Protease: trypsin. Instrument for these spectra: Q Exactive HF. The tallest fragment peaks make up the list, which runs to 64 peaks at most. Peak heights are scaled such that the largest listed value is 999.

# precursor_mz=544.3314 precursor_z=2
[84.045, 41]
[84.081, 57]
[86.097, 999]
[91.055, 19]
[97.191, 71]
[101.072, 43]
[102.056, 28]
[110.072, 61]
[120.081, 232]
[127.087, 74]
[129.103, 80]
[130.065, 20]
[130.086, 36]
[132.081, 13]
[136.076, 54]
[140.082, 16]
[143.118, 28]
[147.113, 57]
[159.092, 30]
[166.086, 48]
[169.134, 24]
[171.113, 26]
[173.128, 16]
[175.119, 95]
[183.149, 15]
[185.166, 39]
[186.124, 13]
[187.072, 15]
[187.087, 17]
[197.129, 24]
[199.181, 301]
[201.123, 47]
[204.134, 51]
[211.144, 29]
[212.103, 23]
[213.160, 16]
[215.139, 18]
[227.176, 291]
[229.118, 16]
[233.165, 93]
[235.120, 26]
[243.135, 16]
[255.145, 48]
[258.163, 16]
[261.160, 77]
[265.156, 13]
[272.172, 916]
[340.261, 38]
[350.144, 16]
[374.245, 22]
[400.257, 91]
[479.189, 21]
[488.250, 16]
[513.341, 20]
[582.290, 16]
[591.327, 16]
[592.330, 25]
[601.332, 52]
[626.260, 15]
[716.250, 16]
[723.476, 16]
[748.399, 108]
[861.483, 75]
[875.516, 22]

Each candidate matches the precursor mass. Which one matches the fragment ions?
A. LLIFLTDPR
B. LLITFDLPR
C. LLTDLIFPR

Final answer: A, LLIFLTDPR. b and y ions that find a matching peak: 8 for A, 6 for B and 4 for C.

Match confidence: 0.99
Fragment annotation:
Imm-L/I: 86.097
Imm-F: 120.081
y1: 175.119
int(LT-H2O): 197.129
a2: 199.181
int(LT): 215.139
b2: 227.176
int(IF-CO): 233.165
y2-NH3: 255.145
int(IF): 261.160
y2: 272.172
b3: 340.261
int(LIF): 374.245
y4: 488.250
y5: 601.332
y6: 748.399
y7: 861.483